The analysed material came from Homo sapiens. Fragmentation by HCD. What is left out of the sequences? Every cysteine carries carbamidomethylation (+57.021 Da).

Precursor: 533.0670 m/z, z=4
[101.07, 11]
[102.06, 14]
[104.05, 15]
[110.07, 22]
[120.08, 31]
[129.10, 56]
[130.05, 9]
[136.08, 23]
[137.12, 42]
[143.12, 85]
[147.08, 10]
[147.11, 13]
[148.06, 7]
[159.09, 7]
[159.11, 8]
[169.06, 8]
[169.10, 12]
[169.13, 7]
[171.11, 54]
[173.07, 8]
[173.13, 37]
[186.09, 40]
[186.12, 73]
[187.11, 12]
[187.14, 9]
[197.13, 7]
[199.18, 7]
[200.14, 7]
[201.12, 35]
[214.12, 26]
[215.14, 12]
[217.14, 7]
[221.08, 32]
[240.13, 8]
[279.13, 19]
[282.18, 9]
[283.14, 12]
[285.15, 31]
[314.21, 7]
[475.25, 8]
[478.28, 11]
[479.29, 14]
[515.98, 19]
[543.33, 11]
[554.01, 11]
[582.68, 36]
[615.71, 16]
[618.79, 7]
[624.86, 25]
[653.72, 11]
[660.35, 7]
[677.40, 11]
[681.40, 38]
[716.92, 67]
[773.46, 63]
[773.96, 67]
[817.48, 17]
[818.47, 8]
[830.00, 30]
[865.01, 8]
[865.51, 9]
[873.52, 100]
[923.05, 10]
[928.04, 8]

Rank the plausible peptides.
VANVSLLALYKGKKERPRS (prob. 99%)

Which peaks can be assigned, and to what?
{"y8++": 479.29, "y9++": 543.33, "y10++": 624.86, "y11++": 681.40, "y12++": 716.92, "y12+++": 478.28, "y13++": 773.46, "y13+++": 515.98, "y14++": 830.00, "y15++": 873.52, "y15+++": 582.68, "y16++": 923.05, "y16+++": 615.71, "y17+++": 653.72, "y18+++": 677.40, "b2": 171.11, "b3": 285.15, "y15-NH3++": 865.01, "a2": 143.12, "int VS-CO": 159.11, "int VS-H2O": 169.10, "int SL-CO": 173.13, "int AN": 186.09, "int KG": 186.12, "int VS": 187.11, "int SL": 201.12, "int NV": 214.12, "int SLL": 314.21, "imm E": 102.06, "imm Y": 136.08, "y13++ iso1": 773.96, "y15-NH3++ iso1": 865.51}

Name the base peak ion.
The peak at m/z 873.52 is assigned to y15++, which represents the last 15 residues (SLLALYKGKKERPRS), charge 2+.

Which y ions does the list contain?
y8, y9, y10, y11, y12, y13, y14, y15, y16, y17 and y18.